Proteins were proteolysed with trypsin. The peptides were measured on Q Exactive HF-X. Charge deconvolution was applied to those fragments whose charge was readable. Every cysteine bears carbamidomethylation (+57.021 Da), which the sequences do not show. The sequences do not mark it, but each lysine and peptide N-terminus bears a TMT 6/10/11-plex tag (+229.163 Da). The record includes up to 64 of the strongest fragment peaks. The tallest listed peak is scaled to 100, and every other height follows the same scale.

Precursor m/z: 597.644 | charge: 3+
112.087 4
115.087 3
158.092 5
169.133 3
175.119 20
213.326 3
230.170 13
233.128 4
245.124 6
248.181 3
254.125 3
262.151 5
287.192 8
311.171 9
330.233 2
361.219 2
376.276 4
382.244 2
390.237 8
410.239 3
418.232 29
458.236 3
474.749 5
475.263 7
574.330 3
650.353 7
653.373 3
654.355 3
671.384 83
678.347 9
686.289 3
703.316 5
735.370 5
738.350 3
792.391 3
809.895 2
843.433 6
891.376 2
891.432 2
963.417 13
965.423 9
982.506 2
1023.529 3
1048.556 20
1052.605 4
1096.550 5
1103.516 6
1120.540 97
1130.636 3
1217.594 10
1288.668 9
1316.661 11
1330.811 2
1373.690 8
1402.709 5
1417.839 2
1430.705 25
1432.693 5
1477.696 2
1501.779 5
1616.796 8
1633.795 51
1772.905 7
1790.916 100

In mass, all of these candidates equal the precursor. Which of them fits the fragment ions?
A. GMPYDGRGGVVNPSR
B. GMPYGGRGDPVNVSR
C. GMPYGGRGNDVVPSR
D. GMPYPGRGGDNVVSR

B fits best. Matched b and y ion counts: 10 for A, 19 for B, 12 for C and 11 for D.

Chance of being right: 99%
Ion assignments:
112.087	immonium R-NH3
158.092	y1-NH3
175.119	y1
230.170	intact tag
245.124	y2-NH3
262.151	y2
287.192	b1
311.171	int(PVN)
361.219	y3
390.237	a2
410.239	int(PVNV)
418.232	b2
458.236	y4-NH3
474.749	b7 2+
475.263	y4
574.330	y5
650.353	a4
653.373	y6-H2O
654.355	y6-NH3
671.384	y6
678.347	b4
735.370	b5
792.391	b6
843.433	y8
982.506	y9-NH3
1096.550	y11-NH3
1103.516	b9-NH3
1120.540	b9
1217.594	b10
1288.668	a11
1316.661	b11
1373.690	y13
1402.709	a12
1430.705	b12
1616.796	b14
1790.916	p